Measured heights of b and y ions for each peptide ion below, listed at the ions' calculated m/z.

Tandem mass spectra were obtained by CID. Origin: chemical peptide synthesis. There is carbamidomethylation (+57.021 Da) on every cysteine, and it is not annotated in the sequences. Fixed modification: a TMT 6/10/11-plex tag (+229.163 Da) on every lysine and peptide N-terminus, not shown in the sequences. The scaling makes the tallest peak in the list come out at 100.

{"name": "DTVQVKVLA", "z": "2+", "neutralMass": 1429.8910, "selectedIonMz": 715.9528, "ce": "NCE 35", "ions": [[345.197, 12, "b1"], [446.245, 7, "b2"], [543.858, 1, "y8^2"], [545.313, 8, "b3"], [565.353, 71, "b6^2"], [614.887, 100, "b7^2"], [659.465, 13, "y4"], [671.429, 75, "b8^2"], [673.372, 14, "b4"], [758.534, 8, "y5"], [772.440, 9, "b5"], [886.592, 12, "y6"], [985.661, 7, "y7"], [1086.708, 10, "y8"]]}

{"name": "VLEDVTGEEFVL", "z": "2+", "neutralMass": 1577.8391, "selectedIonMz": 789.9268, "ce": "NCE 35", "ions": [[686.392, 100, "b4"], [886.508, 33, "b6"], [1072.572, 67, "b8"], [1201.615, 100, "b9"], [1348.683, 67, "b10"]]}

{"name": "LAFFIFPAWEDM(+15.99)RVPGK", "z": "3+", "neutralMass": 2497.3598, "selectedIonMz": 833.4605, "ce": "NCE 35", "ions": [[343.254, 25, "b1"], [414.291, 25, "b2"], [466.781, 100, "y6^2"], [530.350, 75, "y3"], [561.360, 25, "b3"], [629.418, 25, "y4"], [708.428, 50, "b4"], [765.900, 50, "y11^2"], [821.512, 50, "b5"], [895.977, 25, "y13^2"], [968.581, 75, "b6"], [969.511, 75, "y14^2"], [1043.045, 50, "y15^2"], [1078.564, 25, "y16^2"], [1566.819, 50, "b11"]]}

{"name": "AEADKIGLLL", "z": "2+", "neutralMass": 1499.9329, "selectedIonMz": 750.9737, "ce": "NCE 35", "ions": [[301.207, 4, "b1"], [430.250, 8, "b2"], [487.290, 15, "b5^2"], [501.287, 3, "b3"], [528.376, 1, "y5"], [543.832, 23, "b6^2"], [572.342, 42, "b7^2"], [616.314, 48, "b4"], [628.884, 100, "b8^2"], [685.426, 91, "b9^2"], [885.633, 38, "y6"], [973.572, 2, "b5"], [1000.660, 4, "y7"], [1071.698, 10, "y8"], [1086.656, 2, "b6"], [1143.677, 1, "b7"], [1200.740, 5, "y9"], [1256.761, 1, "b8"]]}

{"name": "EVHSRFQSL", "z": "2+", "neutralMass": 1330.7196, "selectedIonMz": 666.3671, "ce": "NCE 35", "ions": [[359.213, 73, "b1"], [419.740, 38, "b5^2"], [458.281, 58, "b2"], [493.274, 38, "b6^2"], [494.261, 4, "y4"], [557.304, 100, "b7^2"], [595.340, 46, "b3"], [600.820, 69, "b8^2"], [650.362, 15, "y5"], [682.372, 15, "b4"], [737.394, 42, "y6"], [838.473, 8, "b5"], [874.453, 81, "y7"], [973.521, 65, "y8"], [985.542, 4, "b6"]]}

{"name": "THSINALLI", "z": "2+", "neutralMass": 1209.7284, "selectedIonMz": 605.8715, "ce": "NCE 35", "ions": [[245.186, 3, "y2"], [391.722, 4, "b5^2"], [427.240, 62, "b6^2"], [468.277, 1, "b2"], [483.782, 100, "b7^2"], [540.324, 97, "b8^2"], [668.393, 4, "b4"], [782.436, 2, "b5"], [853.473, 4, "b6"], [966.557, 9, "b7"]]}

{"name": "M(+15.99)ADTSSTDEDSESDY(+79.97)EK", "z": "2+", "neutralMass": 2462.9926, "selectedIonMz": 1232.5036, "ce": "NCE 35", "ions": [[376.276, 6, "y1"], [377.206, 2, "b1"], [448.243, 2, "b2"], [505.318, 2, "y2"], [563.270, 17, "b3"], [664.317, 3, "b4"], [748.348, 31, "y3"], [751.349, 5, "b5"], [838.381, 2, "b6"], [857.333, 1, "y12^2"], [863.375, 4, "y4"], [939.429, 3, "b7"], [950.407, 21, "y5"], [951.372, 10, "y14^2"], [1044.404, 1, "y16^2"], [1054.456, 23, "b8"], [1079.450, 1, "y6"], [1166.482, 74, "y7"], [1183.499, 100, "b9"], [1281.509, 13, "y8"], [1298.526, 35, "b10"], [1385.558, 2, "b11"], [1410.551, 12, "y9"], [1514.600, 8, "b12"], [1525.578, 4, "y10"], [1601.632, 1, "b13"], [1626.626, 3, "y11"], [1713.658, 4, "y12"], [1716.659, 11, "b14"], [1800.690, 3, "y13"], [1901.737, 15, "y14"]]}

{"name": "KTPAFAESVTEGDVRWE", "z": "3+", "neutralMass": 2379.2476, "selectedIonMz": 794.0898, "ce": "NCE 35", "ions": [[294.218, 1, "b1^2"], [334.140, 2, "y2"], [344.742, 3, "b2^2"], [428.786, 8, "b4^2"], [490.241, 4, "y3"], [502.321, 14, "b5^2"], [537.839, 14, "b6^2"], [545.762, 2, "y9^2"], [587.428, 5, "b1"], [589.309, 70, "y4"], [602.361, 39, "b7^2"], [645.877, 43, "b8^2"], [688.476, 7, "b2"], [689.318, 2, "y12^2"], [695.411, 19, "b9^2"], [704.336, 3, "y5"], [745.935, 20, "b10^2"], [761.358, 17, "y6"], [762.852, 8, "y13^2"], [785.529, 2, "b3"], [810.456, 11, "b11^2"], [838.967, 5, "b12^2"], [856.566, 3, "b4"], [890.400, 10, "y7"], [896.480, 100, "b13^2"], [897.421, 13, "y16^2"], [946.014, 7, "b14^2"], [991.448, 28, "y8"], [1003.634, 4, "b5"], [1024.065, 5, "b15^2"], [1074.671, 2, "b6"], [1090.516, 6, "y9"], [1117.104, 1, "b16^2"], [1177.548, 8, "y10"], [1203.714, 3, "b7"], [1290.746, 2, "b8"], [1306.591, 3, "y11"], [1377.628, 3, "y12"], [1389.814, 1, "b9"], [1524.697, 1, "y13"], [1692.786, 1, "y15"]]}